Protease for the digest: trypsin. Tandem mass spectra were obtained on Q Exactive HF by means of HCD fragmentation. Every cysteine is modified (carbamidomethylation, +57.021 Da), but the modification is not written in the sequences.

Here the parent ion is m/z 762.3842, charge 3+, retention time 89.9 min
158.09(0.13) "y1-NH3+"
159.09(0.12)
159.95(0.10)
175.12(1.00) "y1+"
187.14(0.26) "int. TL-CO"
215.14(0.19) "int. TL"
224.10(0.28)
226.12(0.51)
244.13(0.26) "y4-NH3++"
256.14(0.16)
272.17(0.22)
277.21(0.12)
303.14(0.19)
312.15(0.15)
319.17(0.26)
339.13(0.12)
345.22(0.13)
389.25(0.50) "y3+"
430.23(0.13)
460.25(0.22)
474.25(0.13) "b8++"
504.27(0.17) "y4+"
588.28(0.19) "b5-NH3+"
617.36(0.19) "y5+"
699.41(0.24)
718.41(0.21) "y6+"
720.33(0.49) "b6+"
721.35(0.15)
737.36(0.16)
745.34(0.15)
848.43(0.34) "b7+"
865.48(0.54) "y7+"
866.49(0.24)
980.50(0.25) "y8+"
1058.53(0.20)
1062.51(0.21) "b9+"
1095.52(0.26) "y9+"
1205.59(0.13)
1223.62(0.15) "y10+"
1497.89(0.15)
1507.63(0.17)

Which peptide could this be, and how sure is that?
STYRPDKVDKDDFTLDTLR
Est. probability: 0.99
Runners-up: none found

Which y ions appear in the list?
y1, y3, y4, y5, y6, y7, y8, y9 and y10.

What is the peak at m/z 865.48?
That's y7+ at m/z 865.48, in other words the last 7 residues (FTLDTLR), charge 1+.